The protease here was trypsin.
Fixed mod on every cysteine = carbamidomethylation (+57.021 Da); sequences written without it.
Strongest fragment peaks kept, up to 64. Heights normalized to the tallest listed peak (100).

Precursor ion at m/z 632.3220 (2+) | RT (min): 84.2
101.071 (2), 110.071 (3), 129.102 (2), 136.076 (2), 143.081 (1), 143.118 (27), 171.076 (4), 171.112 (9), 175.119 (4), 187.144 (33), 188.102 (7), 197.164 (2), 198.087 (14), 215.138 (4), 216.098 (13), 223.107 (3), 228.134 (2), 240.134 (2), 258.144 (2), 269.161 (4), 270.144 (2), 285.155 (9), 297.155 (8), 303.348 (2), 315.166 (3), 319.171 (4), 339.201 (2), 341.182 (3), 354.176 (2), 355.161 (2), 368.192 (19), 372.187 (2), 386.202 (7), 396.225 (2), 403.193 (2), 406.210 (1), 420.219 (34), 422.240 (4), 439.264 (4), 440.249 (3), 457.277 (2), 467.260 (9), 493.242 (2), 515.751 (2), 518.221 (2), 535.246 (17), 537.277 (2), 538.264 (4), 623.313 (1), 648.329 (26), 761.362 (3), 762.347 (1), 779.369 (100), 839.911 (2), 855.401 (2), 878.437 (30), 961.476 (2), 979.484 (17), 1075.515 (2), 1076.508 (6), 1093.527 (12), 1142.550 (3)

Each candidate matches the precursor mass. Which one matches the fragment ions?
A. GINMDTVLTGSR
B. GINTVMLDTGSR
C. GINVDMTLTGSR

GINTVMLDTGSR, candidate B. Looking at matched b and y ions, we get 7 for A, 12 for B and 7 for C.

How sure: near certain, 99%
Annotated peaks:
143.118	a(2)
171.112	b(2)
175.119	y(1)
188.102	internal NT-CO
198.087	internal NT-H2O
216.098	internal NT
228.134	internal IN
285.155	b(3)
297.155	internal NTV-H2O
315.166	internal NTV
319.171	y(3)
368.192	b(4)-H2O
386.202	b(4)
403.193	y(4)-NH3
420.219	y(4)
467.260	b(5)-H2O
518.221	y(5)-NH3
535.246	y(5)
538.264	y(10)-H2O 2+
623.313	p-H2O 2+
648.329	y(6)
761.362	y(7)-H2O
762.347	y(7)-NH3
779.369	y(7)
878.437	y(8)
961.476	y(9)-H2O
979.484	y(9)
1075.515	y(10)-H2O
1076.508	y(10)-NH3
1093.527	y(10)